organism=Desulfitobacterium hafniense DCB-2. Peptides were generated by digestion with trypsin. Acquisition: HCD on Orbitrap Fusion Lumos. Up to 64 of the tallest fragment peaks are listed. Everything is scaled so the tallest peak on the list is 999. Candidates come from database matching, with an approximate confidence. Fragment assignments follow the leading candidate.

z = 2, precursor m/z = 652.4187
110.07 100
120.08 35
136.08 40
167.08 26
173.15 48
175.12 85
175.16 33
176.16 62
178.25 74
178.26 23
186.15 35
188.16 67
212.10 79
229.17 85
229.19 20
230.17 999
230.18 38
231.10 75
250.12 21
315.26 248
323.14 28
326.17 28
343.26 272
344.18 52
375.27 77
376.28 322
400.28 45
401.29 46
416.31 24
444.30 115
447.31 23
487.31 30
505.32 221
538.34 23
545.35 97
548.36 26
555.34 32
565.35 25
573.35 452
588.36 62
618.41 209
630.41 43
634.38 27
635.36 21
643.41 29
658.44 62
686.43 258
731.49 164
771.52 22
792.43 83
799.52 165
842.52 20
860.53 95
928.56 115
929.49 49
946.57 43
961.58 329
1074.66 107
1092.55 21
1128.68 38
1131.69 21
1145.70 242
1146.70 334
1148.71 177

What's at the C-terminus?
Lysine, written K.

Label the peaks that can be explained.
230.17: tag ion, 231.10: internal TE, 315.26: a1, 326.17: internal TEI-18, 343.26: b1, 344.18: internal TEI, 376.28: y1, 416.31: a2, 444.30: b2, 487.31: y2-18, 505.32: y2, 545.35: a3, 555.34: b3-18, 573.35: b3, 618.41: y3, 643.41: precursor-18(2+), 658.44: a4, 686.43: b4, 731.49: y4, 771.52: a5, 799.52: b5, 842.52: y5-18, 860.53: y5, 928.56: b6, 961.58: y6

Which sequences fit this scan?
(+229.16)-ITEIIEK(+229.16) 99%

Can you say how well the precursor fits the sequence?
+4.9 ppm, based on a calculated m/z of 652.4155.

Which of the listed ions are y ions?
y1, y2, y3, y4, y5 and y6.

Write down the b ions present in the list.
b1, b2, b3, b4, b5 and b6.